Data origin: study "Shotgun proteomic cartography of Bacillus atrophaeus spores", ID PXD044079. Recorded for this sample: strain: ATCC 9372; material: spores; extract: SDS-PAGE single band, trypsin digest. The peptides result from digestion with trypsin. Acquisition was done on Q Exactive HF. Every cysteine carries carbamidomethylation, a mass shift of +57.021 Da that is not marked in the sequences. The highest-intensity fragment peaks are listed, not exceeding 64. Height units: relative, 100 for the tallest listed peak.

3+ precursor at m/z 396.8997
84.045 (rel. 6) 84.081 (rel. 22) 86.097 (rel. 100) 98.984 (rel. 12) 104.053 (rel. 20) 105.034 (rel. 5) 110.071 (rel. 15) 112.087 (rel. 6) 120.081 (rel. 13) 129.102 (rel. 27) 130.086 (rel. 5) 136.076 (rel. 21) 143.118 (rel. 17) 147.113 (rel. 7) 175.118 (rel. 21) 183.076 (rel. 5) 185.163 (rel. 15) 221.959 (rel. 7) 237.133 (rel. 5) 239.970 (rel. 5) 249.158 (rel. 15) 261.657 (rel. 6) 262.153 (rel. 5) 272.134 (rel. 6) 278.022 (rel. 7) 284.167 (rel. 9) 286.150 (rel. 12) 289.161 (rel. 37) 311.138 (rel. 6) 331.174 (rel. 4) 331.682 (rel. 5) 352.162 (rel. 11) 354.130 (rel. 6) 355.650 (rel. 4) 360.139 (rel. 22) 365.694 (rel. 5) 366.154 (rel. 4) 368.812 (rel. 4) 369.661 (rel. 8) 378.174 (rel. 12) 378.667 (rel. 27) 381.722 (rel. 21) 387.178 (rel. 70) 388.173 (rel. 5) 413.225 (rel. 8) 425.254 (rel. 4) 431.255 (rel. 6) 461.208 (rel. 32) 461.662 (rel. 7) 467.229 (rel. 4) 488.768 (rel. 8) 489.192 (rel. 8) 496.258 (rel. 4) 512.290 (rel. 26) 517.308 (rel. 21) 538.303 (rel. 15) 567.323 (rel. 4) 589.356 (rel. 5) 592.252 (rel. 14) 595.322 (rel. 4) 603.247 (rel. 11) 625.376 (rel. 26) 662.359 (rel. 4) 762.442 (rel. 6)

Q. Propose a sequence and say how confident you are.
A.
* IVDVHISHLR (99%)

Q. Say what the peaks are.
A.
86.10: imm. L/I
625.38: y5
512.29: y4
381.72: y6^2
175.12: y1
110.07: imm. H
538.30: y9^2
185.16: a2
352.16: int. DVH
488.77: y8^2
431.26: y7^2
112.09: imm. R-NH3
Apparently also in the isolation window: GKYFVMGDNR [z=3] - y2 289.16, y4 461.21, b4 496.26, y5 592.25, b5 595.32